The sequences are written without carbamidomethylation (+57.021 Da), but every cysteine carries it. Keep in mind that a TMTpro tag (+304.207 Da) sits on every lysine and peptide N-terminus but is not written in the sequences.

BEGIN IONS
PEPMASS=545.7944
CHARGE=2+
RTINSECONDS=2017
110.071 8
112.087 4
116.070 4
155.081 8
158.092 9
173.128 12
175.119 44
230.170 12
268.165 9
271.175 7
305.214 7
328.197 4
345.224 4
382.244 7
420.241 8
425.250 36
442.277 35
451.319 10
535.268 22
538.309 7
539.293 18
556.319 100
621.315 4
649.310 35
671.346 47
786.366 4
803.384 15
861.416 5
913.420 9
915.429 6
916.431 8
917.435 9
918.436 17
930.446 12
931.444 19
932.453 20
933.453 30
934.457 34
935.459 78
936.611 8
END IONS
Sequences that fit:
#1 DDNPGLR (99%)
Formula: C39[13C]7H76N12[15N]2O16 | Bond coverage: 6 of 6 | Protein: RNA 3'-terminal phosphate cyclase-like protein (Rcl1, Q9JJT0) | Location: 39-45 | Residues the ladder does not order: none
Assigned peaks: immonium R-NH3 112.087, internal PG 155.081, y(1)-NH3 158.092, y(1) 175.119, internal PGL 268.165, y(2)-NH3 271.175, intact tag 305.214, y(3)-NH3 328.197, y(3) 345.224, b(1) 420.241, y(4)-NH3 425.250, y(4) 442.277, b(2) 535.268, y(5)-NH3 539.293, y(5) 556.319, a(3) 621.315, b(3) 649.310, y(6) 671.346, b(5)-NH3 786.366, b(5) 803.384

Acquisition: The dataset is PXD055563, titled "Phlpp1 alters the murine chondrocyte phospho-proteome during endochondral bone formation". The biological source of the sample is Mus musculus. Experimental condition: material: chondrocytes; extract: total protein (unenriched); fraction: 09. The proteins underwent trypsin digestion. Analysis was carried out on Orbitrap Fusion Lumos.